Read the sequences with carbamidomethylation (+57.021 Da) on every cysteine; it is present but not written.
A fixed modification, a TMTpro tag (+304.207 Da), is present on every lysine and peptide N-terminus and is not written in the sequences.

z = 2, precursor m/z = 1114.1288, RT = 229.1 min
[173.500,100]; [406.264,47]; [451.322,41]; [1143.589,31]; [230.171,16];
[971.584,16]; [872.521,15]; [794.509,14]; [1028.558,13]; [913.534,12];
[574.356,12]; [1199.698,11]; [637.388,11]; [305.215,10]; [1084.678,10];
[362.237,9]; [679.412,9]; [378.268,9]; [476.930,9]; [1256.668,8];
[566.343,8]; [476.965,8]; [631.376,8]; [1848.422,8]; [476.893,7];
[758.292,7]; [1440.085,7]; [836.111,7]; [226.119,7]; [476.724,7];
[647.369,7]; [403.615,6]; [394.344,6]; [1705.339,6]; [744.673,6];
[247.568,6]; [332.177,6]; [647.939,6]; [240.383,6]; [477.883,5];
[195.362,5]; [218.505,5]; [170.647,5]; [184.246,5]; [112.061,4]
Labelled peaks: 451.322 (y1), 566.343 (y2), 637.388 (y3), 913.534 (y5), 1028.558 (y6), 1143.589 (y7), 1256.668 (y8), 406.264 (b1), 574.356 (b3), 631.376 (b4), 872.521 (b6), 971.584 (b7), 1084.678 (b8), 1199.698 (b9), 378.268 (a1), 226.119 (internal PAG), 305.215 (cleaved tag)
Possible peptides:
- TPAGLQVLN(+0.98)DYLADK: 99%
Mods: deamidation on N9
Molecular formula: C88[13C]14H165N19[15N]4O31
Theoretical neutral mass: 2226.2393 Da
Precursor mass error: +1.7 ppm
Share of listed intensity explained: 48%
Backbone bonds with an ion: 11 of 14
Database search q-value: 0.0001
Precursor neutral mass: 2226.243 Da

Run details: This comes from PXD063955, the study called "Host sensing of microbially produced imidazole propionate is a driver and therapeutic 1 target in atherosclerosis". The biological source of the sample is Mus musculus. Peptides were produced with trypsin as the protease. The measurements used Orbitrap Fusion as the mass spectrometer and HCD for fragmentation.